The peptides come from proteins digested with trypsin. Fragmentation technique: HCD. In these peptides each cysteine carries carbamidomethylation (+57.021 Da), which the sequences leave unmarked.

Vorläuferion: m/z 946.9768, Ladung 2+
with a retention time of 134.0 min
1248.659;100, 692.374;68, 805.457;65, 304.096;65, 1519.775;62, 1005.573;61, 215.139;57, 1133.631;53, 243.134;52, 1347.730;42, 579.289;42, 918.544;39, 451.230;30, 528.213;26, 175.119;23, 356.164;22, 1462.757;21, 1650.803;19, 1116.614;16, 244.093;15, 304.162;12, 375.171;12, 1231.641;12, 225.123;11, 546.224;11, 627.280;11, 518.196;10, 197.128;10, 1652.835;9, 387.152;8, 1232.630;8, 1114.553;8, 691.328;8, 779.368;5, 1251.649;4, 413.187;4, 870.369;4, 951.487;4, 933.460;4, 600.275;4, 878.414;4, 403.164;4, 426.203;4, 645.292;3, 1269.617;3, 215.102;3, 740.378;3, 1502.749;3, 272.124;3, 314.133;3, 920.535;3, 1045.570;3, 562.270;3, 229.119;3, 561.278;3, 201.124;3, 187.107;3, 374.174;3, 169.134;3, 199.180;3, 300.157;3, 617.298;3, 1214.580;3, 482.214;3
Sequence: ELMGDVDQSIILQFER (confidence 99%)
Mass error: +2.2 ppm
Share of listed intensity explained: 88%
From protein: site-specific DNA-methyltransferase (adenine-specific) (hsdM, Q6MH61)
Species: Bdellovibrio bacteriovorus
Precursor neutral mass: 1891.939 Da
Ion assignments: 175.119: y1, 187.107: int DV-CO, 201.124: int SI, 215.102: int DV, 215.139: a2, 225.123: b2-H2O, 243.134: b2, 244.093: int DQ, 272.124: int GDV, 304.096: int MGD, 304.162: y2, 356.164: b3-H2O, 374.174: b3, 387.152: int GDVD, 403.164: int MGDV, 413.187: b4-H2O, 451.230: y3, 528.213: b5-H2O, 546.224: b5, 561.278: y4-H2O, 579.289: y4, 617.298: a6, 627.280: b6-H2O, 645.292: b6, 692.374: y5, 805.457: y6, 870.369: b8-H2O, 918.544: y7, 1005.573: y8, 1116.614: y9-NH3, 1133.631: y9, 1231.641: y10-NH3, 1248.659: y10, 1347.730: y11, 1462.757: y12, 1502.749: y13-NH3, 1519.775: y13, 1650.803: y14